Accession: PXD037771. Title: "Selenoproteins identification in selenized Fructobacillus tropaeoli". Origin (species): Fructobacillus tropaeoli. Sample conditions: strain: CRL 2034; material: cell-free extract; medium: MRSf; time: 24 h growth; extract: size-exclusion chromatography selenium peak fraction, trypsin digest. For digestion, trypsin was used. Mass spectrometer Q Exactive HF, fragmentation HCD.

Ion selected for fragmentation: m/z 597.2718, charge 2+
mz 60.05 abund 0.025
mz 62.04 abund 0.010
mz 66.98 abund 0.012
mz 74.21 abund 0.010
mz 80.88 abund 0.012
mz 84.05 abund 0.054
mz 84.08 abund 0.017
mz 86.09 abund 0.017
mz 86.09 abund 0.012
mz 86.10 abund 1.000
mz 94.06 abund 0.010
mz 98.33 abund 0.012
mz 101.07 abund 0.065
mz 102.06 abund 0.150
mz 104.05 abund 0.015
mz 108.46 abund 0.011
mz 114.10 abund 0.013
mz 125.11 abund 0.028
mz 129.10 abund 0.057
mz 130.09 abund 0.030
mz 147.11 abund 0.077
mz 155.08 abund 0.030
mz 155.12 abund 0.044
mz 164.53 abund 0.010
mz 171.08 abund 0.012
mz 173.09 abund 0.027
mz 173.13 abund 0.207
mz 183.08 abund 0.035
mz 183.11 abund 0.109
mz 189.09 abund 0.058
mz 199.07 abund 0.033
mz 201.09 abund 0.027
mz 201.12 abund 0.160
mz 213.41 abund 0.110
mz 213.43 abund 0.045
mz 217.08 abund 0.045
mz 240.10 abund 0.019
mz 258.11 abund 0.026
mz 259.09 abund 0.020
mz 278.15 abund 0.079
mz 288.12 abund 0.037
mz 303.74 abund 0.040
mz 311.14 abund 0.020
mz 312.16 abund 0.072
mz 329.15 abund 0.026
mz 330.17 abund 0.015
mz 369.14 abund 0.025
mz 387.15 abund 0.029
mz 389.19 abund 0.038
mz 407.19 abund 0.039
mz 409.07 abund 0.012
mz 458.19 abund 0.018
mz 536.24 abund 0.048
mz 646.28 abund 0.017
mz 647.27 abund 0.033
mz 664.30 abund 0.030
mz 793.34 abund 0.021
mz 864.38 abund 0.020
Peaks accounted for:
y1: 147.11
y2: 278.15
y3: 407.19
y4: 536.24
y5: 664.30
y6: 793.34
y7: 864.38
b2: 201.12
b3: 330.17
y1-H2O: 129.10
y1-NH3: 130.09
y3-H2O: 389.19
y5-H2O: 646.28
y5-NH3: 647.27
b2-H2O: 183.11
b3-H2O: 312.16
a2: 173.13
internal EA-CO: 173.09
internal EA-H2O: 183.08
internal SE-CO: 189.09
internal SE-H2O: 199.07
internal EA: 201.09
internal SE: 217.08
internal EQ-H2O: 240.10
internal EQ: 258.11
internal EE: 259.09
internal SEA: 288.12
internal AEQ-H2O: 311.14
internal AEQ: 329.15
internal EQE-H2O: 369.14
internal EQE: 387.15
imm. S: 60.05
imm. E-H2O: 84.05
imm. K-NH3: 84.08
imm. L/I: 86.10
imm. Q: 101.07
imm. E: 102.06
imm. M: 104.05
Candidate: LSEAEQEEMK, very high
Modified residues: none
Molecular formula: C48H80N12O21S
Explained intensity: 86%
Bond coverage: 8 of 9
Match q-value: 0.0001
Source protein: ribonucleoside-diphosphate reductase (nrdF, A0A3F3HC31)
Species: Fructobacillus tropaeoli
Neutral mass: 1192.529 Da